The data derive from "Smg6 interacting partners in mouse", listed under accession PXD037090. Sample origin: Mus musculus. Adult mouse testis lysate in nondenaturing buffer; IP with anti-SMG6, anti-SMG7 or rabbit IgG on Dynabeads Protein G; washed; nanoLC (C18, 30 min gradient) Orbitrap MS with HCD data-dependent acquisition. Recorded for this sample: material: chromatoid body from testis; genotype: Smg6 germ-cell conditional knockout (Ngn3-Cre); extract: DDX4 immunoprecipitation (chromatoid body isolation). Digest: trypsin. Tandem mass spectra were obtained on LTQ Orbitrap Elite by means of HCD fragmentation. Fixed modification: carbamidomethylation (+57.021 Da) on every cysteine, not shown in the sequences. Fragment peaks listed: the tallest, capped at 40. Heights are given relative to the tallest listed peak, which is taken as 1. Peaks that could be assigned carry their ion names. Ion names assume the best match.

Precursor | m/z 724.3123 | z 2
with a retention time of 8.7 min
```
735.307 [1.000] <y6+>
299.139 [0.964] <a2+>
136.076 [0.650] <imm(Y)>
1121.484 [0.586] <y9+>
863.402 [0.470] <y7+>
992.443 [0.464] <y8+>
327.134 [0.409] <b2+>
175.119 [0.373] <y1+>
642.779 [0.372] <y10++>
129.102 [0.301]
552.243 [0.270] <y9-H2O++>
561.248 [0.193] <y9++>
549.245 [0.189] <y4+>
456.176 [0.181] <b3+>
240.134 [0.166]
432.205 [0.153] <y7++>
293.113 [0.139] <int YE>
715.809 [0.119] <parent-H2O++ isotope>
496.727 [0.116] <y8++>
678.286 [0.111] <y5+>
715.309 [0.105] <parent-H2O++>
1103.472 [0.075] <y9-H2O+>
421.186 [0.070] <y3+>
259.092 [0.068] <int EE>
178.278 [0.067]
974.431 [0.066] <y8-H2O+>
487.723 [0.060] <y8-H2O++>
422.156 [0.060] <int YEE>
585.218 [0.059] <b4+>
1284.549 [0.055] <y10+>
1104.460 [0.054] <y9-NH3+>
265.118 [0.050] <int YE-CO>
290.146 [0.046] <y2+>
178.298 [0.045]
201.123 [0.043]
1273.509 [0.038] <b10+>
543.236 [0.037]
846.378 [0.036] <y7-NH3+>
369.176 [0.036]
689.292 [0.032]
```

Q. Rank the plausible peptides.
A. YYEEKGEQMDR
ID confidence: very strong, 99%